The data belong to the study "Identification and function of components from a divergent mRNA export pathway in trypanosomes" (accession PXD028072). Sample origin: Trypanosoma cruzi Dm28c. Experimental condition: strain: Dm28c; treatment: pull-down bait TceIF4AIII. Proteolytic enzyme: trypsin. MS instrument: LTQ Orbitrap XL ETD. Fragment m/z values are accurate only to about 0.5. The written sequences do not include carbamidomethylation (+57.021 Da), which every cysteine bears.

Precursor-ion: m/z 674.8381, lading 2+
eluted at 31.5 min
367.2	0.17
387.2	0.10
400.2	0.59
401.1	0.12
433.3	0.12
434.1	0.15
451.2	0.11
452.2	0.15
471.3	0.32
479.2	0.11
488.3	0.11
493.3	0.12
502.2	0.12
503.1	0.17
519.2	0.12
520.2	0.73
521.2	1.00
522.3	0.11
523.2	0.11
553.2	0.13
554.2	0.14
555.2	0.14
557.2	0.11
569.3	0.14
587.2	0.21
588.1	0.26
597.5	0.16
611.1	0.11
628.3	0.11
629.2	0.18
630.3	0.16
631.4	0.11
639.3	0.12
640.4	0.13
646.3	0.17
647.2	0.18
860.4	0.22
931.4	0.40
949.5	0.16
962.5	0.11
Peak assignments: [(387.2, "b4+"), (400.2, "y3+"), (401.1, "y3+ 13C"), (471.3, "y4+"), (488.3, "b5+"), (554.2, "y5-H2O+"), (860.4, "b9-H2O+"), (931.4, "b10-H2O+"), (949.5, "b10+"), (962.5, "y9+")]
Peptide call: [+27.9949]-STAVTSTTTAPQR - less likely, 20% / ST[+27.9949]AVTSTTTAPQR - less likely, 10%